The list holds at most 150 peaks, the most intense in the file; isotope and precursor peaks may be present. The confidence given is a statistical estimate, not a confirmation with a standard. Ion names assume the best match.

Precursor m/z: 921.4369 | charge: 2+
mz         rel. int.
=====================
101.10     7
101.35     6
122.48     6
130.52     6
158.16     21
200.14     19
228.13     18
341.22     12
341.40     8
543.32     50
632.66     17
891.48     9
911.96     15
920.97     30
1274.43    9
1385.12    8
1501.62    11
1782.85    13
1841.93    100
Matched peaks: 543.32 = y5; 228.13 = b2; 341.22 = b3; 200.14 = a2
Matches:
* NLIDEDGNNQWPEGLK, 60%
* something else, 40%
Measured neutral mass: 1840.859 Da

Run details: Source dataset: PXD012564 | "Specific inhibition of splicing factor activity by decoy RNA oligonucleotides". Taxonomy: Homo sapiens. Sample details: strain: HEK293; material: nuclear extract; extract: biotinylated RNA oligonucleotide pull-down. For digestion, trypsin was used. Tandem mass spectra were obtained on Q Exactive. Note that fragments of known charge are reported as if singly charged.